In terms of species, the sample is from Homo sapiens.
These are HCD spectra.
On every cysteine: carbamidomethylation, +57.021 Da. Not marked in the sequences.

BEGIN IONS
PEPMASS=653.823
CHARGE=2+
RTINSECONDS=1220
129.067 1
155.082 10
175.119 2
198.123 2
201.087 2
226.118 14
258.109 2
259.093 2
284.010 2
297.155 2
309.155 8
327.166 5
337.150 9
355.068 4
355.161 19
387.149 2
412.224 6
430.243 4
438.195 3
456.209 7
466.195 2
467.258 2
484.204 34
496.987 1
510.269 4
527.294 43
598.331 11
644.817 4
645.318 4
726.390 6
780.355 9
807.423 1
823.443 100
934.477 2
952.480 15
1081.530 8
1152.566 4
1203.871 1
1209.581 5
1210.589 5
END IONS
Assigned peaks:
823.443	y8
527.294	y5
484.204	b5
355.161	b4
952.480	y9
226.118	b3
598.331	y6
155.082	b2
780.355	b8
337.150	b4-18
1081.530	y10
456.209	a5
412.224	y8^2+
726.390	y7
1210.589	y12 13C
1209.581	y12
327.166	a4
645.318	p-18^2+ 13C
510.269	y5-17
1152.566	y11
430.243	y4
644.817	p-18^2+
258.109	internal GAE
259.093	internal EE
387.149	internal GAEE
466.195	b5-18
297.155	internal PQA
198.123	a3
201.087	internal AE
175.119	y1
934.477	y9-18
129.067	internal GA
Candidate: PGAEEPQAPPASR
Estimated confidence: 0.99
Bond coverage: 10 of 12; Protein match: Reticulophagy regulator 3 (RETREG3, Q86VR2); Protein positions: 362-374; Neutral mass: 1305.631 Da